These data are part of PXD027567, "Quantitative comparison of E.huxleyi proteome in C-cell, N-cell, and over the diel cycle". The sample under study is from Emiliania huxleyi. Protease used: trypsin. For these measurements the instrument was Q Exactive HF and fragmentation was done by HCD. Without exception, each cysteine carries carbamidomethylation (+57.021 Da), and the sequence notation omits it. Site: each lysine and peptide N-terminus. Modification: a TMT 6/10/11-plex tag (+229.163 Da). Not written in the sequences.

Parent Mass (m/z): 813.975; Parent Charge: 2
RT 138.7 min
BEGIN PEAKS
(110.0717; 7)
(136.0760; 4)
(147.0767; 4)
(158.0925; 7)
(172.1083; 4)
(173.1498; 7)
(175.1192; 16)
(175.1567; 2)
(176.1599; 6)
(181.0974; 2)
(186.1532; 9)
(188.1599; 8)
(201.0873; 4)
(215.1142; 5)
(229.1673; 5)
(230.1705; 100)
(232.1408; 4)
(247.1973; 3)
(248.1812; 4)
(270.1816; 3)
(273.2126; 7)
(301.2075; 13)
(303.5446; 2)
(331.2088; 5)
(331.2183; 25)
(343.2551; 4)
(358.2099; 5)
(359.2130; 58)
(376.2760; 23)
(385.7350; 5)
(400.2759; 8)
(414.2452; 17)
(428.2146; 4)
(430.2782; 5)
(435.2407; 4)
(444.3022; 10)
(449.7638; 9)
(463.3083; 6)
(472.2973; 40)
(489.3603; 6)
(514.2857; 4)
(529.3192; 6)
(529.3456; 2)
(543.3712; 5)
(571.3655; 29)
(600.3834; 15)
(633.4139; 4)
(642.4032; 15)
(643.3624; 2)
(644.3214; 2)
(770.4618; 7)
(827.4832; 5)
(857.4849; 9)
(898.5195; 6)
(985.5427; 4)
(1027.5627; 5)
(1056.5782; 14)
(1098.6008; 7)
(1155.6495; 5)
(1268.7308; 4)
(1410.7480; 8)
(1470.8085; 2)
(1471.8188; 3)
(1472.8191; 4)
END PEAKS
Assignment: ELVAQGAEAVVVGR
P(correct): 99%
Calculated monoisotopic mass: 1625.9304 Da; Bond coverage: 13 of 13; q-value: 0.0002; Neutral mass: 1625.935 Da
Marked peaks: {"y1-NH3": 158.0925, "y1": 175.1192, "internal-AE": 201.0873, "y2-NH3": 215.1142, "cleaved tag": 230.1705, "y2": 232.1408, "internal-AVV": 270.1816, "y3": 331.2088, "a1": 331.2183, "b1": 359.2130, "y4": 430.2782, "a2": 444.3022, "b2": 472.2973, "y5": 529.3456, "a3": 543.3712, "b3": 571.3655, "y6": 600.3834, "b4": 642.4032, "b5": 770.4618, "b6": 827.4832, "y9": 857.4849, "b7": 898.5195, "y10": 985.5427, "b8": 1027.5627, "y11": 1056.5782, "b9": 1098.6008, "y12": 1155.6495, "y13": 1268.7308}